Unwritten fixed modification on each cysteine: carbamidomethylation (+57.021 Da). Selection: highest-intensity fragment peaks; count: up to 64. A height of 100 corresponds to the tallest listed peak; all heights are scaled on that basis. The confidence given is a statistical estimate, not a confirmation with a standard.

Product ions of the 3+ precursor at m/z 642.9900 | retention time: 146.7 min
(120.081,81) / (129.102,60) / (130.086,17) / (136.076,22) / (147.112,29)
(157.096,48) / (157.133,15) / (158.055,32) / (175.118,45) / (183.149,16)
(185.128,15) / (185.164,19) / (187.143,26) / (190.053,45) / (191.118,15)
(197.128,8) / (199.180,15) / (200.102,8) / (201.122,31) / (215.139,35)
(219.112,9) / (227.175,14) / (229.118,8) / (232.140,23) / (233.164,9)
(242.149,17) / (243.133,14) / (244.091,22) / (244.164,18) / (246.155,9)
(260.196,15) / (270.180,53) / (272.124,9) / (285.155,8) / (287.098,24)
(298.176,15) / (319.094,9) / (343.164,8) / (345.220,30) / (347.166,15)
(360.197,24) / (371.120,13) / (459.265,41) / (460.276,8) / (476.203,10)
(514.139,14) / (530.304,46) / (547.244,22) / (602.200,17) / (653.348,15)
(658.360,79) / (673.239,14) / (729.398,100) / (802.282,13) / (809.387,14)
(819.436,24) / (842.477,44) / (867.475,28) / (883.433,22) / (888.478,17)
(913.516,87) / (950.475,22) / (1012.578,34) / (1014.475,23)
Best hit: [Carbamyl]-NEEDAAELVALAQAVNAR
Probability correct: 0.90
Next best: -
Molecular formula: C79H131N25O31 | Calculated monoisotopic mass: 1925.9443 Da | Precursor error: +2.0 ppm | Bonds covered: 15 of 17 | Protein: Ubiquitin-like modifier-activating enzyme 1 (UBA1, P22314) | Observed mass: 1925.948 Da
Peak assignments:
729.40 y7
913.52 y9
658.36 y6
530.30 y5
175.12 y1
842.48 y8
459.27 y4
1012.58 y10
158.06 b1
287.10 b2
360.20 y3
602.20 b5
673.24 b6
514.14 b4-NH3
802.28 b7
272.12 int(AAE)
246.16 y2
285.16 int(AVN)

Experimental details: Source organism: Homo sapiens. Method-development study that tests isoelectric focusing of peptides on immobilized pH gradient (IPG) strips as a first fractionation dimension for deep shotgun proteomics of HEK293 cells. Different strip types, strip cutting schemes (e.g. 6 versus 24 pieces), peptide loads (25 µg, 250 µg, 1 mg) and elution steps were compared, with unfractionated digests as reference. Conditions of this sample: run type: fraction series; strain: HEK293; material: cells; dose: 1 mg peptide; fraction: 01. Enzymatic digestion was performed using trypsin. Precursor fragmentation: HCD.